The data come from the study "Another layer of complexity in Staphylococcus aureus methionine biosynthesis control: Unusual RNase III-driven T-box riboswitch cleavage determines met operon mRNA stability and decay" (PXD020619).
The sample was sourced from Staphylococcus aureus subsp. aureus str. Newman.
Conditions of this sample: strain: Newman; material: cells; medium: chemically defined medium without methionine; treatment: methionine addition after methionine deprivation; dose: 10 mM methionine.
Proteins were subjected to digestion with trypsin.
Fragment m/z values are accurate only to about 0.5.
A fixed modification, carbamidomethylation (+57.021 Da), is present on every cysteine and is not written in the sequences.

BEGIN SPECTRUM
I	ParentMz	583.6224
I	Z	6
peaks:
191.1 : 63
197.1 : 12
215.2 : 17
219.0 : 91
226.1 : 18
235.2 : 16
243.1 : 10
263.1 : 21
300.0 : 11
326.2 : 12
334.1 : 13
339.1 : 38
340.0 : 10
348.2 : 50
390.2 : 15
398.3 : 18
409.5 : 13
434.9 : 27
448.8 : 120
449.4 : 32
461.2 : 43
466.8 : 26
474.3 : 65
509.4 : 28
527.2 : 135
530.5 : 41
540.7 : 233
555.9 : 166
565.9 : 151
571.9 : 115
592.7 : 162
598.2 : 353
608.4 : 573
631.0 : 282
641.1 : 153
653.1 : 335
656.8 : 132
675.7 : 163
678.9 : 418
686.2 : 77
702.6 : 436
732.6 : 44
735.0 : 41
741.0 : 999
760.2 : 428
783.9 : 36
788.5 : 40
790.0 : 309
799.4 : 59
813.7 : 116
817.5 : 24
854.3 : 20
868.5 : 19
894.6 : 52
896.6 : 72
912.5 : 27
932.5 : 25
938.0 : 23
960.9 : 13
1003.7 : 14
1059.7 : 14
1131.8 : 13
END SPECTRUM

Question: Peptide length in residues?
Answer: It has 29 residues.

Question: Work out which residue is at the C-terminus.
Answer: Arginine (R)

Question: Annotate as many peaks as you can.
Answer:
339.1  y_5++
598.2  y_14+++
641.1  y_15+++ +E
678.9  y_16+++ +L
702.6  y_17+++ +A
741.0  y_18+++ +D
790.0  y_19+++ +F
813.7  y_20+++ +A
938.0  y_23+++ +LPY
219.0  b_2 +AF
348.2  b_3 +E
461.2  b_4 +L
686.2  b_6 +PK
799.4  b_7 +L
448.8  b_8++ +P
565.9  b_10++ +YA
191.1  a_2

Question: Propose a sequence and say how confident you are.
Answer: AFELPKLPYAFDALEPHFDKETMEIHHDR (very strong)

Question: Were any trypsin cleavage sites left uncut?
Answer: Cleavage was missed after K6 and K20, for a total of 2.

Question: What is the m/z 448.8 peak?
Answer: The peak at m/z 448.8 is b_8++: the first 8 residues (AFELPKLP), charge 2+.